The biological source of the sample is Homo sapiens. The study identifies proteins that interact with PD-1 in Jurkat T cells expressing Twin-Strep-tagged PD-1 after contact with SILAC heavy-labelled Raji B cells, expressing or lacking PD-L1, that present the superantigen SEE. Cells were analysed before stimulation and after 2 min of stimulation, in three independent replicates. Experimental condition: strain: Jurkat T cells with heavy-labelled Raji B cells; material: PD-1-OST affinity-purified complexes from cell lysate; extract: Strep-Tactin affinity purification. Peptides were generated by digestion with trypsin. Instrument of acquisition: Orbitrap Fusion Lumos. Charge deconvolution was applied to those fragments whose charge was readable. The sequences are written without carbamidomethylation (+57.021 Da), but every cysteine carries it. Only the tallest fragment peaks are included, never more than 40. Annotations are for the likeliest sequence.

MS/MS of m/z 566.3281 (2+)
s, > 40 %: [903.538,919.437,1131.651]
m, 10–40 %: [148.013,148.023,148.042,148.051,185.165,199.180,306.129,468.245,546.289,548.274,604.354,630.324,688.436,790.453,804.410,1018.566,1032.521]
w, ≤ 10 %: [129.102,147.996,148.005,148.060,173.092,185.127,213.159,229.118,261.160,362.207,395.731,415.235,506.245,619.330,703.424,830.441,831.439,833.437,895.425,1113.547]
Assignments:
- 185.13: y1
- 468.25: y4
- 604.35: y5
- 703.42: y6
- 790.45: y7
- 395.73: y7++
- 903.54: y8
- 1018.57: y9
- 229.12: b2
- 1131.65: precursor
Proposed peptide: IDLSVK[Label:13C(6)15N(2)]PGER[Label:13C(6)15N(4)]
Confidence: almost certain
Mods: a heavy SILAC label on K6 and a heavy SILAC label on R10 | Formula: C36[13C]12H84N8[15N]6O16 | Precursor error: +0.2 ppm | Bonds covered: 7 of 9 | Observed mass: 1130.642 Da | Order not shown by the fragments: P7-E9